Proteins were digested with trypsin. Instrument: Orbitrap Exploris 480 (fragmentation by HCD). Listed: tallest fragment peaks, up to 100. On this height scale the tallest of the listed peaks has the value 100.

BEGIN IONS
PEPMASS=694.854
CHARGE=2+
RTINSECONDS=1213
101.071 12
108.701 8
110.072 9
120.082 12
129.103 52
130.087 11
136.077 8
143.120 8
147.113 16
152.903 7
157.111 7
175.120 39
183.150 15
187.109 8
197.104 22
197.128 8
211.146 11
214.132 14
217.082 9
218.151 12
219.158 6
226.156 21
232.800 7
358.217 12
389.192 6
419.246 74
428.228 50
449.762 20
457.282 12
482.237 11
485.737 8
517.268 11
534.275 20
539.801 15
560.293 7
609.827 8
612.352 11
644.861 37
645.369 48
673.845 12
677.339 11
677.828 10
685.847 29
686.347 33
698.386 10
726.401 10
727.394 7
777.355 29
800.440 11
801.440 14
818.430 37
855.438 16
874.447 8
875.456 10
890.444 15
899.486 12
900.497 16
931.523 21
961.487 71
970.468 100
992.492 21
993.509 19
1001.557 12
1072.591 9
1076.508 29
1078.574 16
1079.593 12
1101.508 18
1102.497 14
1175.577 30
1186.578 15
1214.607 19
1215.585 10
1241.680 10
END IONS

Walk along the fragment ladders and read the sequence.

Precursor at m/z 694.854 and 2+, hence neutral mass 1387.693 Da.

The y-ion series, read from the C-terminus, with a start of 19.018 (water plus a proton):
y1 175.120: +156.102 = R
y3 419.246: +244.126 = a gap (could be F + P, or L/I + M, in either order)
y4 534.275: +115.029 = D
y6 777.355: +243.080 = a gap (could be D + Q, or E + N, in either order)
y7 890.444: +113.089 = L/I
y8 961.487: +71.043 = A
y9 1076.508: +115.021 = D
y10 1175.577: +99.069 = V
Subtracting the last y ion from MH+: 213.12 = a gap (could be G + R, or N + V, in either order)

b ions, from the N-terminus, starting at a proton (1.007):
b2 214.132: +213.125 = a gap (could be G + R, or N + V, in either order)
b4 428.228: +214.096 = a gap (could be D + V, in either order)
b6 612.352: +184.124 = a gap (could be A + L/I, in either order)
b7 726.401: +114.049 = N
b8 855.438: +129.037 = E
b9 970.468: +115.030 = D
b10 1101.508: +131.040 = M
b11 1214.607: +113.099 = L/I
Mass difference, last b ion to MH+ minus H2O: 156.08 = R

Putting the steps together: {213.125}VDALNEDMLR. This is not a full sequence. Read L as L or I.

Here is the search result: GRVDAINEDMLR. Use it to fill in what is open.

Gap 213.125 -> GR (213.123)
Total: 1387.688 Da calculated, 1387.693 Da from the precursor.

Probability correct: 0.99
Peak annotations: 970.47 b9 | 419.25 y3 | 961.49 y8 | 428.23 b4 | 175.12 y1 | 686.35 parent-NH3 2+ | 1175.58 y10 | 685.85 parent-H2O 2+ | 1076.51 y9 | 777.36 y6 | 197.10 b2-NH3 | 534.28 y4 | 1214.61 b11 | 1101.51 b10 | 855.44 b8 | 890.44 y7 | 214.13 b2 | 482.24 b5-NH3 | 612.35 b6 | 726.40 b7 | 485.74 b9 2+ | 157.11 y1-H2O